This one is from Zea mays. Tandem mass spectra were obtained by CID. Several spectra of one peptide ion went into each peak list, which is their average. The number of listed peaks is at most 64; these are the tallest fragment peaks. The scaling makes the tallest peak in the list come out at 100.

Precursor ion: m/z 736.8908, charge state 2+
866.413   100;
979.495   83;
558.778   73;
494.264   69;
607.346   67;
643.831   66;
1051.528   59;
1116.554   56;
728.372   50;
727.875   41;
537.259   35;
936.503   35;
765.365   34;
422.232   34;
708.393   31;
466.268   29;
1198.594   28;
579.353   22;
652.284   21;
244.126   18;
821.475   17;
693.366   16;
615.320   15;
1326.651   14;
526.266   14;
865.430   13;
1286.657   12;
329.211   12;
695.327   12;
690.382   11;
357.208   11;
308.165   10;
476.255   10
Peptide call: SVGLHLTLDDFQK
Reliability: almost certain, 99%
Fragment matches: b3 (244.126), internal-GLH (308.165), a4 (329.211), b4 (357.208), y3 (422.232), a5 (466.268), b5-H2O (476.255), b5 (494.264), b10 2+ (526.266), y4 (537.259), y9 2+ (558.778), a6 (579.353), b6 (607.346), y10 2+ (615.320), y11 2+ (643.831), y5 (652.284), b7-H2O (690.382), y12 2+ (693.366), b7 (708.393), parent-H2O 2+ (727.875), parent-NH3 2+ (728.372), y6 (765.365), b8 (821.475), y7 (866.413), b9 (936.503), y8 (979.495), b10 (1051.528), y9 (1116.554), b11 (1198.594), y11 (1286.657), b12 (1326.651)